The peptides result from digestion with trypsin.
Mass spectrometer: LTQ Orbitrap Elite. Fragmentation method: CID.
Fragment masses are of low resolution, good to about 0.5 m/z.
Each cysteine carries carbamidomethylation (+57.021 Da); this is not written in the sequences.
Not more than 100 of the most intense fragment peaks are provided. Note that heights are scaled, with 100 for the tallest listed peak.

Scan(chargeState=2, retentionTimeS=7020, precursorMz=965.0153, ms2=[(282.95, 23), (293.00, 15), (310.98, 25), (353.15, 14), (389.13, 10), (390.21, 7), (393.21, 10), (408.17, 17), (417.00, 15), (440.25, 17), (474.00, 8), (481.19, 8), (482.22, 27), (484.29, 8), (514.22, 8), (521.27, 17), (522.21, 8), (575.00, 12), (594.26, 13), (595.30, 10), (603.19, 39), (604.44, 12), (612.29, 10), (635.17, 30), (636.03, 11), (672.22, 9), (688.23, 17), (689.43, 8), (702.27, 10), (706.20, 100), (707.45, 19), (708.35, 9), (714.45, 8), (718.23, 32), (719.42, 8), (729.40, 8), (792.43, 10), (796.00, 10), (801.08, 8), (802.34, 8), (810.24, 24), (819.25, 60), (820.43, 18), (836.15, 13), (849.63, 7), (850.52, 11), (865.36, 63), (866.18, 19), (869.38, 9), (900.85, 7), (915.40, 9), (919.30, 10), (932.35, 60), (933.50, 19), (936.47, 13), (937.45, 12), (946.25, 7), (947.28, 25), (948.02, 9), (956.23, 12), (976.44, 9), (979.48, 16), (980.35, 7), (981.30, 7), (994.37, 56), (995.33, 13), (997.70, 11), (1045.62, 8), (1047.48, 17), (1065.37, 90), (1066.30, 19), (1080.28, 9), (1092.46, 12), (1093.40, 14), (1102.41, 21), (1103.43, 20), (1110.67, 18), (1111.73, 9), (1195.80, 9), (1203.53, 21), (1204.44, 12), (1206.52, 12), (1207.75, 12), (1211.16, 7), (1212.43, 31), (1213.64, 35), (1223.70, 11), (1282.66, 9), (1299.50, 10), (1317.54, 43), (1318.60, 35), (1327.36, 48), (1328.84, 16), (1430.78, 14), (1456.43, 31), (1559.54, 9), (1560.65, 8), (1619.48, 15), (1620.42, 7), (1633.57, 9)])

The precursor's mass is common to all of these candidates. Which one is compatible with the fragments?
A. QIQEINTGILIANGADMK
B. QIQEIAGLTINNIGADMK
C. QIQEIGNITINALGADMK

A, QIQEINTGILIANGADMK.

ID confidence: near certain, 99%
Fragment matches: 706.20 = y7, 819.25 = y8, 932.35 = y9, 1317.54 = y13, 1318.60 = y13 13C, 635.17 = y6, 810.24 = b7-NH3, 1102.41 = y11, 1203.53 = y12, 933.50 = y9 13C, 820.43 = y8 13C, 688.23 = y7-H2O, 979.48 = b9-H2O, 1093.40 = b10-NH3, 1430.78 = y14, 353.15 = b3-NH3, 594.26 = b5-H2O, 1204.44 = y12 13C, 1206.52 = b11-NH3, 1092.46 = b10-H2O, 1223.70 = b11, 636.03 = y6 13C, 612.29 = b5, 393.21 = y3, 1299.50 = y13-H2O, 1559.54 = y15, 689.43 = y7-H2O 13C, 1560.65 = y15 13C, 514.22 = y10-H2O++, 481.19 = b4-H2O, 802.34 = y8-NH3, 900.85 = y17++